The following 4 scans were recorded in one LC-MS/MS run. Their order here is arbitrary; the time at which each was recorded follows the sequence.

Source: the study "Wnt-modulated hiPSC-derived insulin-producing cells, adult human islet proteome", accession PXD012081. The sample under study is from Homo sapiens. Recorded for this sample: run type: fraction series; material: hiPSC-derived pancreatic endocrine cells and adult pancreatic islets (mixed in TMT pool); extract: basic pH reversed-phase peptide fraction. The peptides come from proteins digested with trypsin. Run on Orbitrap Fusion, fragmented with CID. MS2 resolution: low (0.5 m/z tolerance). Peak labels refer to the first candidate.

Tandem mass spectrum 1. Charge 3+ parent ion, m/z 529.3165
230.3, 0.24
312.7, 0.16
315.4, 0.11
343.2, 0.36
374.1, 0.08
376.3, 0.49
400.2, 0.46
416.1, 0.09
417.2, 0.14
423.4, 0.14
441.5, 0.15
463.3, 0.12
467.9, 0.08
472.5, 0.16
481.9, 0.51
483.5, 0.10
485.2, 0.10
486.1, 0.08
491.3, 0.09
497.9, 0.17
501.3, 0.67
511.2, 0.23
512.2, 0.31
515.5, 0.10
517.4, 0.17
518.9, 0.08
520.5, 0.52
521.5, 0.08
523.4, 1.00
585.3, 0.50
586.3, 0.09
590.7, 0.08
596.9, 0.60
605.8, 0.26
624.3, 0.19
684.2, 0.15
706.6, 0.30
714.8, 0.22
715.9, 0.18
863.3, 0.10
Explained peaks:
* 376.3 = y1 +K[+229.1629]
* 523.4 = y2 +F
* 624.3 = y3 +T
* 312.7 = y3(2+)
* 441.5 = y6(2+) +TGV
* 863.3 = b6
* 481.9 = b7(2+) +V
* 423.4 = b6-18(2+)
* 596.9 = b9-18(2+)
* 605.8 = b9(2+) or y9-18(2+)
Peptide call: [+229.1629]-QLSFTGVTFK[+229.1629] 0.98
Eluted at 140.5 min

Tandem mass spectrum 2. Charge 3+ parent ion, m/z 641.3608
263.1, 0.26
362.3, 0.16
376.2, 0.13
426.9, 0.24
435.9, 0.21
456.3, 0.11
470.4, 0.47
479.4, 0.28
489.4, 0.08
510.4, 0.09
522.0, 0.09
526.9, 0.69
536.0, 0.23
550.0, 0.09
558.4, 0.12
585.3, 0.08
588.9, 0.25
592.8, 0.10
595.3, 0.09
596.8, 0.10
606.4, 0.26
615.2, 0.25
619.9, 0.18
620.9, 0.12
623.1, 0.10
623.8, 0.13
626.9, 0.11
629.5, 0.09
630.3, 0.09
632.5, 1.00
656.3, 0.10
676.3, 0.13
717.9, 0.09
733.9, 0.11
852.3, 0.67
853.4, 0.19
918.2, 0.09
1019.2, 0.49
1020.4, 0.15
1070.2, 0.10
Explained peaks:
* 456.3 = y4
* 585.3 = y5 +E
* 656.3 = y6 +A
* 852.3 = y8 +PV
* 426.9 = y8(2+)
* 526.9 = y10(2+) +SL
* 595.3 = b3 +[+229.1629]-LDH
* 362.3 = b4(2+) +Q
* 435.9 = b5(2+) +F
* 479.4 = b6(2+) +S
* 536.0 = b7(2+) +L
* 733.9 = b11(2+)
* 470.4 = b6-18(2+)
* 853.4 = y8 13C
Peptide call: [+229.1629]-LDHQFSLPVAEPALR 0.99
Eluted at 138.9 min

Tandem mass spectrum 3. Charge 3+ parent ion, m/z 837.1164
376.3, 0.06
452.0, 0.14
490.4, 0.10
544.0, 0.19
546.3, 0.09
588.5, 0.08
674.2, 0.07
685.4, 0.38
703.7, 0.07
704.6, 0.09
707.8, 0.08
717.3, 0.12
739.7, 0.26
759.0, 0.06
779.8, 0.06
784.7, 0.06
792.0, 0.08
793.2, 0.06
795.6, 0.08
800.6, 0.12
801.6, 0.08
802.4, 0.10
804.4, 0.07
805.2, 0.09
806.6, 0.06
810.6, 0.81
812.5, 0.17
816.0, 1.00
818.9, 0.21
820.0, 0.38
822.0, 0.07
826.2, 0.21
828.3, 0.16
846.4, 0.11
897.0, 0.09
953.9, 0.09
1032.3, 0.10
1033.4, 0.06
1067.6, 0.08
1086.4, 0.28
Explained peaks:
* 376.3 = y1 +K[+229.1629]
* 490.4 = y2 +N
* 717.3 = y4 +NL
* 846.4 = y5 +E
* 1032.3 = y6 +W
* 804.4 = y11(2+)
* 674.2 = b2 +[+229.1629]-K[+229.1629]S
* 452.0 = b4(2+) +ID
* 703.7 = b8(2+)
* 897.0 = b11(2+) +AWE
* 953.9 = b12(2+) +N
* 1067.6 = b14(2+) +LN
* 828.3 = y5-18
* 739.7 = b9(2+) or y10(2+)
* 1033.4 = y6 13C
Peptide call: [+229.1629]-K[+229.1629]SIDEM[+15.9949]NNAWENLNK[+229.1629] 0.99
Eluted at 82.3 min

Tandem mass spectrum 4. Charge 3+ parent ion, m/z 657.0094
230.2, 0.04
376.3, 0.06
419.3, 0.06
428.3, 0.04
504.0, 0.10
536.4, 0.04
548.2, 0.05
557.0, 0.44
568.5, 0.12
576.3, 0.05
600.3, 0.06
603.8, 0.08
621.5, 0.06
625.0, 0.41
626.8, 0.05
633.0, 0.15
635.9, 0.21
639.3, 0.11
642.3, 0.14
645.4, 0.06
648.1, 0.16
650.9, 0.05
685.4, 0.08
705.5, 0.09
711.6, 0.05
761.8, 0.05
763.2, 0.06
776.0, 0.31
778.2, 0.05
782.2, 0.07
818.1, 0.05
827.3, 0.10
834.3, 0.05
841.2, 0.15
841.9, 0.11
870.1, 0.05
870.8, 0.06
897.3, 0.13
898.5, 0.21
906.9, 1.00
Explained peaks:
* 419.3 = y3 +MIR
* 504.0 = y6(2+) +K[+229.1629]TE
* 568.5 = y7(2+) +E
* 633.0 = y8(2+) +E
* 763.2 = y10(2+) +ME
* 827.3 = y11(2+) +Q
* 576.3 = b3 +[+229.1629]-SQM
* 705.5 = b4 +E
* 834.3 = b5 +E
* 711.6 = b8(2+) +EK[+229.1629]T
* 776.0 = b9(2+) +E
* 841.2 = b10(2+) +M
* 428.3 = b2-17
Peptide call: [+229.1629]-SQMEEEK[+229.1629]TEMIR 0.99
Eluted at 51.0 min